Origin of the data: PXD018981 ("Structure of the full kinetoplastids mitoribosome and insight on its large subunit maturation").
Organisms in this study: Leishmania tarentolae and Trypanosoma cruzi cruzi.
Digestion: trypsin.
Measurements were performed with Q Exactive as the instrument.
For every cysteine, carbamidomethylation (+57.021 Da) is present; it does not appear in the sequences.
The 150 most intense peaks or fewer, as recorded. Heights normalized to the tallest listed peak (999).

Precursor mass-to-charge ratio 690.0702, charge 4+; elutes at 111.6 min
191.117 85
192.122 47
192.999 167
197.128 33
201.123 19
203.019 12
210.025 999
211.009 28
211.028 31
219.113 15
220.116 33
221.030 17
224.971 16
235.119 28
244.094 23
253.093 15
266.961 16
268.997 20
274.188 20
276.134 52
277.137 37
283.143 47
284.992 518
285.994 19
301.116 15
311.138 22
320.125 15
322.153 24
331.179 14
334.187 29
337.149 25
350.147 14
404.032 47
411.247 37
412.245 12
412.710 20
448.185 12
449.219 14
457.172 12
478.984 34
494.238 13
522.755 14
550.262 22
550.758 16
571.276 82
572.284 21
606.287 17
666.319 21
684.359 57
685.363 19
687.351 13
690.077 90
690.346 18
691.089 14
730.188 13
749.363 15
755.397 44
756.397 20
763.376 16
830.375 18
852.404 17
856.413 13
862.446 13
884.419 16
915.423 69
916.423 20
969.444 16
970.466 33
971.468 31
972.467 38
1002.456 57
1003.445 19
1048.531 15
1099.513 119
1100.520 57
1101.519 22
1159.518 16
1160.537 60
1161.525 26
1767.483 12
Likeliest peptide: VPHN[+0.9840]GKDIWYFGDQPSCALCHVR
Match confidence: highly likely
Alternative assignments: none close
Calculated monoisotopic mass: 2756.2588 Da
Explained intensity: 21%
Bonds covered: 15 of 22
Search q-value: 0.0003
Species: Leishmania tarentolae
Precursor neutral mass: 2756.252 Da
Order taken from the database: V1-P2, G5-D7, F11-Q14, V22-R23
Peak assignments: [(197.128, "b2"), (274.188, "y2"), (334.187, "b3"), (411.247, "y3"), (449.219, "b4"), (550.262, "y9 2+"), (571.276, "y4"), (572.284, "y4 M+1"), (606.287, "b10 2+"), (684.359, "y5"), (685.363, "y5 M+1"), (749.363, "b7"), (755.397, "y6"), (756.397, "y6 M+1"), (862.446, "b8"), (915.423, "y7"), (916.423, "y7 M+1"), (1002.456, "y8"), (1048.531, "b9"), (1099.513, "y9"), (1100.520, "y9 M+1"), (1101.519, "y9 M+2")]